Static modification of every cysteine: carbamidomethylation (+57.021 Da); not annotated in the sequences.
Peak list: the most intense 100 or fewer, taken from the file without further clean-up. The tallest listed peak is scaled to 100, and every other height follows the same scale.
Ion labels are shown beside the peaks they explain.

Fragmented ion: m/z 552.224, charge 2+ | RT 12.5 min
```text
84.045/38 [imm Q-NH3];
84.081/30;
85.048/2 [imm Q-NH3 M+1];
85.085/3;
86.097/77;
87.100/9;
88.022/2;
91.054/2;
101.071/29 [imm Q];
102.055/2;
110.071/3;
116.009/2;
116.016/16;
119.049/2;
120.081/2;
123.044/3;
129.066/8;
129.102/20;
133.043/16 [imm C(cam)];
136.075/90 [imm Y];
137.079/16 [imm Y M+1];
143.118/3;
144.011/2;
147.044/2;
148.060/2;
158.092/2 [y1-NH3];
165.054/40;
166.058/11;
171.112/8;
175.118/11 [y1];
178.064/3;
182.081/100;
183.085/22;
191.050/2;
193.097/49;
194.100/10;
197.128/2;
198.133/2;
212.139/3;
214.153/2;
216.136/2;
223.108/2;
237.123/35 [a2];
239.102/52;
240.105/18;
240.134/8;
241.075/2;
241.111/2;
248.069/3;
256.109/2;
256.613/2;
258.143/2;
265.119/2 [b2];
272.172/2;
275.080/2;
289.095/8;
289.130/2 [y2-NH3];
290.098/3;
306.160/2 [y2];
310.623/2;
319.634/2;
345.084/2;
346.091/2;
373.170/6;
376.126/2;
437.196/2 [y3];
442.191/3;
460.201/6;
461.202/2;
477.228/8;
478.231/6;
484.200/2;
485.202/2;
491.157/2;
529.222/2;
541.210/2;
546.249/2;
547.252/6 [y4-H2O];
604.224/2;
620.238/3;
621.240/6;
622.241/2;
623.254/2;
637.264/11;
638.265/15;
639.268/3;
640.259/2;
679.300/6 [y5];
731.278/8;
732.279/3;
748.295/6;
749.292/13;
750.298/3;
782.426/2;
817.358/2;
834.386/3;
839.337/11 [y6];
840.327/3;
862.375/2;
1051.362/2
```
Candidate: TYCNQMMR 0.45
Precursor neutral mass: 1102.433 Da

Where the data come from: Taxon: Homo sapiens. The digesting enzyme was trypsin. Setup: Q Exactive, HCD.